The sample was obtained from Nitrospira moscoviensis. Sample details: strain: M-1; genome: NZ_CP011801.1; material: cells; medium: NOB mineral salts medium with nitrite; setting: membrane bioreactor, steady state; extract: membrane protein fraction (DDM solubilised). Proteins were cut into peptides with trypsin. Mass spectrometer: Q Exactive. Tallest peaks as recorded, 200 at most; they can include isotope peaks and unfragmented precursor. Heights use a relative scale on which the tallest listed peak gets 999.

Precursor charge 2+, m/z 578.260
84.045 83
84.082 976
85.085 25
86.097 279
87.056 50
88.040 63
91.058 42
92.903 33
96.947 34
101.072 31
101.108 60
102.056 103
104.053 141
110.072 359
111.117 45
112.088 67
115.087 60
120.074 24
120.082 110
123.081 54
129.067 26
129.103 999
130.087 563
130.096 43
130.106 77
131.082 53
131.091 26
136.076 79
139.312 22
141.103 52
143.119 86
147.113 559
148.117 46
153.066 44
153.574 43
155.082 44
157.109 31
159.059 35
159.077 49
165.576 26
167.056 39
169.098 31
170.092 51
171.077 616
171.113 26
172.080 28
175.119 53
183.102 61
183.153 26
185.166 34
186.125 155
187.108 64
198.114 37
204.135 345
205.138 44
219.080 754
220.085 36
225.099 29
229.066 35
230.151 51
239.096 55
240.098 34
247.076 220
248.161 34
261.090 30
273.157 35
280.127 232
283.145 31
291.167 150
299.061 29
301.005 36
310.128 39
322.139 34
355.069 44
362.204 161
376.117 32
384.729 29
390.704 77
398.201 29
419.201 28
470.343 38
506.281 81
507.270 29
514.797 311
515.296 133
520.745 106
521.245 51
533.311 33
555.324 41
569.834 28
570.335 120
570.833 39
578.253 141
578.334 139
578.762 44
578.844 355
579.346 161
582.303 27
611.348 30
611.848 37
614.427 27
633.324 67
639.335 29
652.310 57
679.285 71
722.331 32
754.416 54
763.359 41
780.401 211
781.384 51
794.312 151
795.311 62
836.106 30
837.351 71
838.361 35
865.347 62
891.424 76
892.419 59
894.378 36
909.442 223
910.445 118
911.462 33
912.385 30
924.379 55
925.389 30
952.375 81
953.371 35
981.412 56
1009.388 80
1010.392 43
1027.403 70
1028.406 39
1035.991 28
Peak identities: y1 147.113, y2 204.135, y3 291.167, y4 362.204, y6 633.324, y7 780.401, y7^2 390.704, y8 909.442, y9^2 520.745, b2 247.076, b3 376.117, b5 679.285, b6 794.312, b7 865.347, b8 952.375, y1-H2O 129.103, y1-NH3 130.087, y2-H2O 186.125, y2-NH3 187.108, y3-H2O 273.157, y8-H2O 891.424, b2-H2O 229.066, a1 88.040, a2 219.080, a7 837.351, int(FRD) 419.201, E-H2O immonium 84.045, K-NH3 immonium 84.082, K immonium 101.108, E immonium 102.056, M immonium 104.053, R-NH3 immonium 112.088, F immonium 120.082, K-NH3 immonium M+1 85.085, y1-H2O M+1 130.106, y1 M+1 148.117, y2 M+1 205.138, a2 M+1 220.085, y9^2 M+1 521.245, b6 M+1 795.311, a7 M+1 838.361, y8 M+1 910.445, b8 M+1 953.371
Peptide: DMEFRDASGK
Confidence in the match: confident, 99%
Mods: none
Formula: C47H74N14O18S
Cleavages seen: 9 of 9
Protein's organism: Nitrospira moscoviensis
Residues the ladder does not order: none